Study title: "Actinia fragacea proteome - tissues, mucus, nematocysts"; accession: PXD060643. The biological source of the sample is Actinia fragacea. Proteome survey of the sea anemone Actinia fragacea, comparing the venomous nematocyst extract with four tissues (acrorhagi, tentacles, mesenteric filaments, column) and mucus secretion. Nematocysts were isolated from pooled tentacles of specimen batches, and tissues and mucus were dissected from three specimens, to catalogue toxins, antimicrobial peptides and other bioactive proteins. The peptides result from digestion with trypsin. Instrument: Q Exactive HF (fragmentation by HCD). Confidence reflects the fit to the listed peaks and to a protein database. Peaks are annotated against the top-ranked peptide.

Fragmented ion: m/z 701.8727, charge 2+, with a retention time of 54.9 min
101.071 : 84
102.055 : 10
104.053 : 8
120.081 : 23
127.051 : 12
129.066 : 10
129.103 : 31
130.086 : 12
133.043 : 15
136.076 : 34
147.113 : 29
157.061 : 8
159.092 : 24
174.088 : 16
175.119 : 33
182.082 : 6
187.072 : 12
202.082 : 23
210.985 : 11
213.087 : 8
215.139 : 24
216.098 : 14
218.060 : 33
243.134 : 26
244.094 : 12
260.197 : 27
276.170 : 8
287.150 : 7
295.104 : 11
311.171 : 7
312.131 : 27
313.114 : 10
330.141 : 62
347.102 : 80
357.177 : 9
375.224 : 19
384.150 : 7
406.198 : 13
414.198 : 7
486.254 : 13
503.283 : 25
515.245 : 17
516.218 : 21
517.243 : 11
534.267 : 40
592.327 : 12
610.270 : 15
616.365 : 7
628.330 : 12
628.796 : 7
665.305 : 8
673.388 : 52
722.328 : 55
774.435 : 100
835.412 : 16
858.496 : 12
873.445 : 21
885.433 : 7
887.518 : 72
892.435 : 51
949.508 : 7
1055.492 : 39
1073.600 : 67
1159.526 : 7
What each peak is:
147.113,y1 +K
260.197,y2 +I
375.224,y3 +D
503.283,y4 +Q
616.365,y5 +I
673.388,y6 +G
774.435,y7 +T
887.518,y8 +L
1073.600,y9 +W
202.082,b2 +NS
330.141,b3 +Q
516.218,b4 +W
129.103,y1-18
130.086,y1-17
486.254,y4-17
592.327,y10-18^2+
312.131,b3-18
313.114,b3-17
174.088,a2
215.139,internal LT
216.098,internal SQ
244.094,internal QD
357.177,internal IQD
414.198,internal GIQD
101.071,immonium Q
159.092,immonium W
ID: NSQWLTGIQDIK
Certainty: 99%
Formula: C62H99N17O20; Monoisotopic mass: 1401.7252 Da; Bonds covered: 10 of 11; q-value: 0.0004; From protein: LOW QUALITY PROTEIN: uncharacterized protein LOC116304999 (LOC116304999, A0A6P8IXM8); Position in protein: 325-336